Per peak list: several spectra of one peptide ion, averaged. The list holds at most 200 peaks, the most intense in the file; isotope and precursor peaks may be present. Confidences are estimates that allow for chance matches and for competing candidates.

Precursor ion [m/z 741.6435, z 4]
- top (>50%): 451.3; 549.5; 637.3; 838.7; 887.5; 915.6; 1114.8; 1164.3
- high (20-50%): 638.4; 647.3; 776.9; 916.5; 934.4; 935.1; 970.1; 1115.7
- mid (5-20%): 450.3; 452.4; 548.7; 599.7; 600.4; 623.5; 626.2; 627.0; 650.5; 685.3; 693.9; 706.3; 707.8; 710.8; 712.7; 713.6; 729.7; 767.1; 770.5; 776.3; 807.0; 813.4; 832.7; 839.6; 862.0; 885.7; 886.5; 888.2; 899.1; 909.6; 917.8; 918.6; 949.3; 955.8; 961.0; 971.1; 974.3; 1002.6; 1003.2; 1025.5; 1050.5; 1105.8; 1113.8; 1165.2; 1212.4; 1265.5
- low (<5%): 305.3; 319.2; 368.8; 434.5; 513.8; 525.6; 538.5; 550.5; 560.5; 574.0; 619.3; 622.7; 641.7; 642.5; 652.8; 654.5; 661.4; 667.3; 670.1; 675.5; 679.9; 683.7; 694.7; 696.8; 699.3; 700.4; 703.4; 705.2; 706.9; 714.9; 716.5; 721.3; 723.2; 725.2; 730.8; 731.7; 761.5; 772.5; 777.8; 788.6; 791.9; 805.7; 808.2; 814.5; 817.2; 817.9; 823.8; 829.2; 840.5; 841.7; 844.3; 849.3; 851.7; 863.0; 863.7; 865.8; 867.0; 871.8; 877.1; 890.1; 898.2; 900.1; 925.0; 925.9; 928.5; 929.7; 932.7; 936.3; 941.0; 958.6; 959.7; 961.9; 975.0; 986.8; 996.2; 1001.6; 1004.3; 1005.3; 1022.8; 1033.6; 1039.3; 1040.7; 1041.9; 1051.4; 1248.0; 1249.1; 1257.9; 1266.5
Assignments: 451.3 y1, 452.4 y1 M+1, 548.7 y6²⁺, 549.5 b4²⁺, 637.3 y2 or a3, 647.3 b3-H2O, 650.5 b5²⁺, 693.9 b6²⁺, 767.1 y14³⁺, 899.1 b10²⁺, 934.4 b11²⁺ or y13²⁺, 961.0 b12-H2O²⁺, 970.1 b12²⁺, 1025.5 y5, 1050.5 b13²⁺, 1114.8 b14²⁺, 1164.3 b15²⁺
Peptide candidates:
* (+304.21)-EAC(+57.02)K(+304.21)W(+15.99)SPELAAAC(+57.02)EVWK(+304.21) (firm)
Modifications: an iTRAQ 8-plex tag on the N-terminus, carbamidomethylation on C3, an iTRAQ 8-plex tag on K4, oxidation on W5, carbamidomethylation on C13 and an iTRAQ 8-plex tag on K17; Monoisotopic mass: 2962.5449 Da; Cleavages seen: 11 of 16; Taxon: Arabidopsis thaliana; Order not fixed by the main ion series: E1-C3, P7-A10

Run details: In terms of species, the sample is from Arabidopsis thaliana. These are CID spectra. Expect fragment mass errors of up to 0.5 m/z.